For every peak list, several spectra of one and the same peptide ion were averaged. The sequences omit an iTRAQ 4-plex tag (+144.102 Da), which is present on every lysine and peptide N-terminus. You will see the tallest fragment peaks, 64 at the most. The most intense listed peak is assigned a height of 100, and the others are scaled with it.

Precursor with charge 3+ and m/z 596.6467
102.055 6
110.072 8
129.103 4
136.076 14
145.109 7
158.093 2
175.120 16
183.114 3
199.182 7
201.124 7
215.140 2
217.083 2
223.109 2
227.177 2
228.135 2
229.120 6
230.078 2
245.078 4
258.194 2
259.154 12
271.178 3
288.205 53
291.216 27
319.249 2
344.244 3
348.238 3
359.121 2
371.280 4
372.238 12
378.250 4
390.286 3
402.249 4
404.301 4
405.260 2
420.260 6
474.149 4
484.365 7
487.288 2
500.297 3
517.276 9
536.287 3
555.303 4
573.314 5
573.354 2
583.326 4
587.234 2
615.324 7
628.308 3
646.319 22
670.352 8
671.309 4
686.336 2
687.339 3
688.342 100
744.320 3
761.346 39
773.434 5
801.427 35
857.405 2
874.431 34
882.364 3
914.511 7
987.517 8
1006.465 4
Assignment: NINSDIIIDENDIR, 99%
Modifications: only the fixed ones | Elemental formula: C72[13C]3H126N21[15N]O28 | Bond coverage: 11 of 13
Fragment annotation:
102.055 6 E immonium
110.072 8 n/a
129.103 4 n/a
136.076 14 n/a
145.109 7 intact tag
158.093 2 y1-17
175.120 16 y1
183.114 3 n/a
199.182 7 internal II-28
201.124 7 internal DI-28
215.140 2 n/a
217.083 2 internal DE-28
223.109 2 n/a
227.177 2 internal II
228.135 2 internal IN
229.120 6 internal DI
230.078 2 internal ND
245.078 4 internal DE
258.194 2 n/a
259.154 12 b1
271.178 3 y2-17
288.205 53 y2
291.216 27 n/a
319.249 2 n/a
344.244 3 a2
348.238 3 n/a
359.121 2 internal DEN
371.280 4 n/a
372.238 12 b2
378.250 4 n/a
390.286 3 n/a
402.249 4 n/a
404.301 4 n/a
405.260 2 n/a
420.260 6 n/a
474.149 4 internal DEND
484.365 7 n/a
487.288 2 n/a
500.297 3 n/a
517.276 9 y4
536.287 3 n/a
555.303 4 b4-18
573.314 5 b4
573.354 2 n/a
583.326 4 n/a
587.234 2 n/a
615.324 7 n/a
628.308 3 y5-18
646.319 22 y5
670.352 8 n/a
671.309 4 b5-17
686.336 2 n/a
687.339 3 n/a
688.342 100 b5
744.320 3 y6-17
761.346 39 y6
773.434 5 a6
801.427 35 b6
857.405 2 y7-17
874.431 34 y7
882.364 3 n/a
914.511 7 b7
987.517 8 y8
1006.465 4 n/a

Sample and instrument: The analysed material came from Plasmodium falciparum. The technique used to fragment the peptides was HCD.